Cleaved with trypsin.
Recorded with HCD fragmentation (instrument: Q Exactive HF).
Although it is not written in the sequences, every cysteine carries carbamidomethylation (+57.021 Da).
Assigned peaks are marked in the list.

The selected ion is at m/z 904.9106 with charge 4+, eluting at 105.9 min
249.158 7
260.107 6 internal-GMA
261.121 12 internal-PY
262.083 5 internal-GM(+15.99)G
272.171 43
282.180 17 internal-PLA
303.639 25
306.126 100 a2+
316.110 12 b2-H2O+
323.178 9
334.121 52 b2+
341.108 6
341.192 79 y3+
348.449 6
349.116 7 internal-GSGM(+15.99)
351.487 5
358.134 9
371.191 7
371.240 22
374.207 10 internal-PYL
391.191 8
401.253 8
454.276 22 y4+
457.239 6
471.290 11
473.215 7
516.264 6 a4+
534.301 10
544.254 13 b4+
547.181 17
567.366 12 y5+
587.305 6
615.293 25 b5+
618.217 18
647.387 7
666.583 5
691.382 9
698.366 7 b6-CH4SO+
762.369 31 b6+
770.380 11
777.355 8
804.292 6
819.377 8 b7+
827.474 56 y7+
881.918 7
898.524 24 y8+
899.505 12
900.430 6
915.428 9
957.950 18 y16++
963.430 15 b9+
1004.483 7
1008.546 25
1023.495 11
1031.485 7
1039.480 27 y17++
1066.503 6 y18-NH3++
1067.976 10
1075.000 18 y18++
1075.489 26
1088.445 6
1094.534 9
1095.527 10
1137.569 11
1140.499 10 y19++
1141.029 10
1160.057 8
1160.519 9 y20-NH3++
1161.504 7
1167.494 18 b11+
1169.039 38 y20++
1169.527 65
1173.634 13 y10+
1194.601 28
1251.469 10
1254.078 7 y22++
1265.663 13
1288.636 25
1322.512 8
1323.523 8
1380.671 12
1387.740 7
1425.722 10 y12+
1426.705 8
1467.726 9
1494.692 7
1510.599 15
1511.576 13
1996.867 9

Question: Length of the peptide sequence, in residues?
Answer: Its length is 32 residues.

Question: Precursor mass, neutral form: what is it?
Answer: 3615.613 Da; that is (m/z − 1.00728) times 4.

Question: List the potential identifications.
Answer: {"M(+15.99)WPLAFGSGM(+15.99)GLGMAYSNCQHDFQAPYLLHGK": 0.99}

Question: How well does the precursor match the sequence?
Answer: Calculation gives m/z 904.9122, hence an error of -1.7 ppm.

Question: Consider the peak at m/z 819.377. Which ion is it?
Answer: The m/z 819.377 peak is b7+, meaning the first 7 residues (MWPLAFG), charge 1+.